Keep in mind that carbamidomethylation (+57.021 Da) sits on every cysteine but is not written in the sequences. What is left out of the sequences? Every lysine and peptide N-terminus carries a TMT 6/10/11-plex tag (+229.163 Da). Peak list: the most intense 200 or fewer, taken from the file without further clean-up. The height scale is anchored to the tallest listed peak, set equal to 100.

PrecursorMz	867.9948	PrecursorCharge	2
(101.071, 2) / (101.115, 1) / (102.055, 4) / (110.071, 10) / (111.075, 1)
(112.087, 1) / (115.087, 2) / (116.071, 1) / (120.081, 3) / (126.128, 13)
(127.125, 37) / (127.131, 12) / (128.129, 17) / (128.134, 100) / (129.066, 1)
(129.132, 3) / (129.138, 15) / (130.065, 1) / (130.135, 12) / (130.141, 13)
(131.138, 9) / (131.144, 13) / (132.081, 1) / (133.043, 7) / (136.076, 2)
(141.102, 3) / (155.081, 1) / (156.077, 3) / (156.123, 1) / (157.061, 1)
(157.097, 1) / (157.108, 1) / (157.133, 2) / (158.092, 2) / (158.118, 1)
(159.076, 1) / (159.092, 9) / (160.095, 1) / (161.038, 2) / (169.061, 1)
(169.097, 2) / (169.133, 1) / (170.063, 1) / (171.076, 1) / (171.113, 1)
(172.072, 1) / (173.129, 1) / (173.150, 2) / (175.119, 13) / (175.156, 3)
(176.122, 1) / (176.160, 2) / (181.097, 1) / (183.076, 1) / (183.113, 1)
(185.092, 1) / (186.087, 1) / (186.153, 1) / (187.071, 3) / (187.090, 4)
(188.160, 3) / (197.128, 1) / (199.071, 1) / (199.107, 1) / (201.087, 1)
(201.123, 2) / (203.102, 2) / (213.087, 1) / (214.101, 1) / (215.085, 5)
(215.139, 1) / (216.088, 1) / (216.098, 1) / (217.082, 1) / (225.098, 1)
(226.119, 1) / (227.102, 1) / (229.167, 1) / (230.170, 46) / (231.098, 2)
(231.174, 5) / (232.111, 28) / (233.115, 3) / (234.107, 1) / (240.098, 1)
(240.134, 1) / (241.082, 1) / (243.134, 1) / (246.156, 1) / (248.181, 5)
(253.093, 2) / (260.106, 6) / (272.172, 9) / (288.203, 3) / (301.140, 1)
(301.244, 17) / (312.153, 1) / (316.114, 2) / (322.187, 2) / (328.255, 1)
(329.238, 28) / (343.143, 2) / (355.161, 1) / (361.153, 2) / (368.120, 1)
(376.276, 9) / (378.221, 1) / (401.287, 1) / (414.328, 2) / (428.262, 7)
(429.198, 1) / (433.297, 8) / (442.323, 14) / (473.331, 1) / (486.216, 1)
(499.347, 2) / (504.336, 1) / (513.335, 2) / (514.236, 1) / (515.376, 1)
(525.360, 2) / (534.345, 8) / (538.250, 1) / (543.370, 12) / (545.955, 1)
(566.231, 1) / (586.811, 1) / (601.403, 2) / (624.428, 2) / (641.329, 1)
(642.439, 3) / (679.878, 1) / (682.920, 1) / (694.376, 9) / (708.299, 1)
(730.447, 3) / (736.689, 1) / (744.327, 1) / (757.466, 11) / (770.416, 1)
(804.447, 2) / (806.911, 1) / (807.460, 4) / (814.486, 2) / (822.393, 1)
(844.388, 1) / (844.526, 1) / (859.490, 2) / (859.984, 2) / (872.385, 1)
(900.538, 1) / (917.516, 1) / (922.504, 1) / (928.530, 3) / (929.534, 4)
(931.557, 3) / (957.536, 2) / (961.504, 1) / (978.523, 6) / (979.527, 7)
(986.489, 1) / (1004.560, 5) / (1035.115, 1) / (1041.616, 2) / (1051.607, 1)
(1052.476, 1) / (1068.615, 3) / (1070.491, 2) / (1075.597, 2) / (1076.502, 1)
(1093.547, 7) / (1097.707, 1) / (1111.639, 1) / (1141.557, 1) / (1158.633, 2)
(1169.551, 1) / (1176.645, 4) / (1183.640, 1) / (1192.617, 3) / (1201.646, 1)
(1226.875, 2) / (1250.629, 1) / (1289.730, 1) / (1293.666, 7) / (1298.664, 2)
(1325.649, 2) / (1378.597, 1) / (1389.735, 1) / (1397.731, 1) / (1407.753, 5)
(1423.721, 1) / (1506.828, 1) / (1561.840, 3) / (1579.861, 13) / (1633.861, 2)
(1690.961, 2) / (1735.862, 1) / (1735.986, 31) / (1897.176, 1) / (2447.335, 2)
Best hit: VITVDGNICTGK, 99%
Formula: C69[13C]8H133N17[15N]2O23S
Error: -0.1 ppm
Explained intensity: 58%
Bond coverage: 11 of 11
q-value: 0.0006
Source protein: NADH dehydrogenase [ubiquinone] 1 alpha subcomplex subunit 10, mitochondrial (NDUFA10, O95299)
Neutral mass: 1733.975 Da
Residues whose order the peaks leave open: none
Fragment matches:
reporter ion	126.128
reporter ion	127.125
reporter ion	127.131
reporter ion	128.129
reporter ion	128.134
reporter ion	129.132
reporter ion	129.138
reporter ion	130.135
reporter ion	130.141
reporter ion	131.138
reporter ion	131.144
C(cam) immonium	133.043
cleaved tag	230.170
cleaved tag iso1	231.174
a1	301.244
b1	329.238
y1	376.276
a2	414.328
y2	433.297
b2	442.323
a3	515.376
b3-H2O	525.360
y3	534.345
b3	543.370
b4-H2O	624.428
b4	642.439
y4	694.376
b5	757.466
y5	807.460
b6	814.486
a7	900.538
b7	928.530
y7-NH3	961.504
y7	978.523
y7 iso1	979.527
b8	1041.616
y8	1093.547
b9-H2O	1183.640
y9	1192.617
b9	1201.646
y10	1293.666
y11-NH3	1389.735

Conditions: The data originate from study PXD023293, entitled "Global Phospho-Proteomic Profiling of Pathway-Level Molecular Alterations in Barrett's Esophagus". Biological source: Homo sapiens. Sample details: material: esophageal biopsy; multiplexed: Barrett's esophagus, paired adjacent normal and non-Barrett's control biopsies. Proteolysis: trypsin. The instrument was Q Exactive HF-X. Charge deconvolution was applied to those fragments whose charge was readable.